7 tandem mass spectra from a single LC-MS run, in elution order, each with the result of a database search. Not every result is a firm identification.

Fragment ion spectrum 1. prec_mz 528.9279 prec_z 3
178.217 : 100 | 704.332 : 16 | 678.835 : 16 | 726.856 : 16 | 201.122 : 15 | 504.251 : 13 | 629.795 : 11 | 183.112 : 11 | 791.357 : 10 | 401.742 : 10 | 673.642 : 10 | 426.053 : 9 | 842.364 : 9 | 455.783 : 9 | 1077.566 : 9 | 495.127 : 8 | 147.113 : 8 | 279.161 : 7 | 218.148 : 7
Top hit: EVVK(gg)SHSPEEMAK (fairly high, 90%)
Modifications: a diglycine remnant of ubiquitin on K4
Matched intensity: 25%
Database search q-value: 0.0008
Measured neutral mass: 1583.762 Da
Residues whose order the peaks leave open: E1-V2, V3-H6, P8-M11
Peak assignments:
- y1, 147.11
- a2, 201.12
- y2, 218.15
- y11++, 678.84
- y6, 704.33
- y7, 791.36

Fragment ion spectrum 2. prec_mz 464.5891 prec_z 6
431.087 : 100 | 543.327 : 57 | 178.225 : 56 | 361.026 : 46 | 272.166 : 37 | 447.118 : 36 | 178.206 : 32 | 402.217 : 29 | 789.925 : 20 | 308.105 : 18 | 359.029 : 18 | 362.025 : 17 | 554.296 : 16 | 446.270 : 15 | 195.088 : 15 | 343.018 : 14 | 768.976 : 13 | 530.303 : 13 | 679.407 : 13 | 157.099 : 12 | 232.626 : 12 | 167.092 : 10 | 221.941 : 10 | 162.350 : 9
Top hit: GHSAQIAKPIRPGQHPAASPTHPSAIR (low, 60%)
Measured neutral mass: 2781.491 Da
Peak assignments:
- a2, 167.09
- b2, 195.09
- y5++, 272.17
- y12+++, 402.22
- y4, 446.27
- y5, 543.33
- y11++, 554.30
- b15++, 789.93

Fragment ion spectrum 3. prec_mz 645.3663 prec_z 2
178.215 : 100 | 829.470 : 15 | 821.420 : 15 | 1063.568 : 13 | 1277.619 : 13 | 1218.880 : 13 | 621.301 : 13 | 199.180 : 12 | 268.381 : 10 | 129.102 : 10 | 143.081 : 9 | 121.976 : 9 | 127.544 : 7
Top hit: LIK(gg)SISVC(cam)QK (fairly high, 90%)
Modifications: a diglycine remnant of ubiquitin on K3 and carbamidomethylation on C8
Matched intensity: 26%
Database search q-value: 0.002
Measured neutral mass: 1288.718 Da
Residues whose order the peaks leave open: S4-I5, S6-K10
Peak assignments:
- y1-H2O, 129.10
- a2, 199.18
- y5, 621.30
- y7, 821.42
- y8, 1063.57

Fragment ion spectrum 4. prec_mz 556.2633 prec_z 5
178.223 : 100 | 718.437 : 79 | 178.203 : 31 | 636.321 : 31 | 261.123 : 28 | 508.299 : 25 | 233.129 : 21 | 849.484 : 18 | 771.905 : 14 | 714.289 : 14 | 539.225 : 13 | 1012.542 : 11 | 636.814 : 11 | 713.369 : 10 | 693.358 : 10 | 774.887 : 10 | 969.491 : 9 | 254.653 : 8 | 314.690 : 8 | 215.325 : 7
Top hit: SHNEAC(cam)QENK(gg)DLQPYMPIPHVR (fairly high, 90%)
Modifications: carbamidomethylation on C6 and a diglycine remnant of ubiquitin on K10
Matched intensity: 37%
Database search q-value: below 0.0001
Measured neutral mass: 2776.280 Da
Residues whose order the peaks leave open: S1-A5, C6-D11, L12-P14, P17-I18, P19-R22
Peak assignments:
- y4++, 254.65
- y4, 508.30
- b5, 539.23
- b11++, 714.29
- y6, 718.44
- y7, 849.48
- y8, 1012.54

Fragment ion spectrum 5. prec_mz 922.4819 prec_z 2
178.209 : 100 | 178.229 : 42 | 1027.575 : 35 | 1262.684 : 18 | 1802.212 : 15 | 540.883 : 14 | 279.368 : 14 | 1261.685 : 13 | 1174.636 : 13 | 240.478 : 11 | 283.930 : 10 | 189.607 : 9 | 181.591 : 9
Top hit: NPEK(gg)SFPVNSDVGVLK (low, 60%)
Measured neutral mass: 1842.949 Da
Peak assignments:
- y10, 1027.58
- y11, 1174.64
- y12, 1261.69
- y12 M+1, 1262.68

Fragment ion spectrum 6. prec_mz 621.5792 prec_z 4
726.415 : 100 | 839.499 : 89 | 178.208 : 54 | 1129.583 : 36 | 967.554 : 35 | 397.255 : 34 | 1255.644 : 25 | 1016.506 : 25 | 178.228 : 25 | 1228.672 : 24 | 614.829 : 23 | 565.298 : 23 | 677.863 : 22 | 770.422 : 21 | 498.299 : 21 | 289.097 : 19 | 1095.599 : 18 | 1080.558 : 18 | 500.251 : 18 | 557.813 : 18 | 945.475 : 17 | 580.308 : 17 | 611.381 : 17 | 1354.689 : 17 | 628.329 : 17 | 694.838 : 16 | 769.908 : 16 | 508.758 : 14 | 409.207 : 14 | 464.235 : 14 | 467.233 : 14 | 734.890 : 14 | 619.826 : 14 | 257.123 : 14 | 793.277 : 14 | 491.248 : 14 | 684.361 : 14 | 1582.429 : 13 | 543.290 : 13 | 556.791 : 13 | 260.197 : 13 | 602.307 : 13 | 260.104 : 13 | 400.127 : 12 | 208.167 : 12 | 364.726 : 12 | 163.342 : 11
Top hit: KDETK(gg)TQAIVC(cam)QQLDLTHLK (fairly high, 95%) / K(gg)DETKTQAIVC(cam)QQLDLTHLK (very low, 5%)
Too few site-determining ions to place the modification firmly.
Modifications: a diglycine remnant of ubiquitin on K5 and carbamidomethylation on C11
Matched intensity: 68%
Measured neutral mass: 2482.288 Da
Residues whose order the peaks leave open: K1-T6, L19-K20
Peak assignments under the best match:
- internal QQ, 257.12
- internal VC(cam), 260.10
- y2, 260.20
- internal C(cam)Q, 289.10
- y3, 397.26
- b6++, 409.21
- b7-H2O++, 464.24
- y4, 498.30
- b8++, 508.76
- internal K(gg)TQA, 543.29
- b9-NH3++, 556.79
- b9++, 565.30
- y5, 611.38
- b10++, 614.83
- y10++, 628.33
- y11++, 677.86
- b11++, 694.84
- y6, 726.42
- y13++, 769.91
- y7, 839.50
- b7, 945.48
- y8, 967.55
- b8, 1016.51
- y9, 1095.60
- b9, 1129.58
- b10, 1228.67
- y10, 1255.64
- y11, 1354.69

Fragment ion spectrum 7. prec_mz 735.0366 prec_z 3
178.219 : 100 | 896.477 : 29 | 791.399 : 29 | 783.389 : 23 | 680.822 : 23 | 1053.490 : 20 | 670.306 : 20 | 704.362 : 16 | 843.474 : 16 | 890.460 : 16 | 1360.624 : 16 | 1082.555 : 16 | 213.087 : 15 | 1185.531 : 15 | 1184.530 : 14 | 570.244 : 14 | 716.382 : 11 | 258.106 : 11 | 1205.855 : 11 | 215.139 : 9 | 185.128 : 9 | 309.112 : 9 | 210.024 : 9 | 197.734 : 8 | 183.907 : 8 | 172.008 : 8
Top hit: TTK(gg)LWVPDEEVSPETMVK (low, 60%)
Measured neutral mass: 2202.088 Da
Peak assignments:
- internal PDEEV, 570.24
- y12++, 680.82
- y6, 704.36
- y7, 791.40
- b6, 843.47
- y8, 890.46
- y12, 1360.62

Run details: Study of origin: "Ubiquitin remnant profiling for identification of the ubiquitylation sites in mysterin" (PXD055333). The sample was taken from Homo sapiens. Conditions of this sample: strain: HEK293T; material: cells; genotype: mysterin ATPase mutant (K2426A/K2775A) overexpression; extract: K-ε-GG ubiquitin remnant peptide enrichment. The digesting enzyme was trypsin. Instrument: Orbitrap Fusion Lumos; fragmentation: HCD.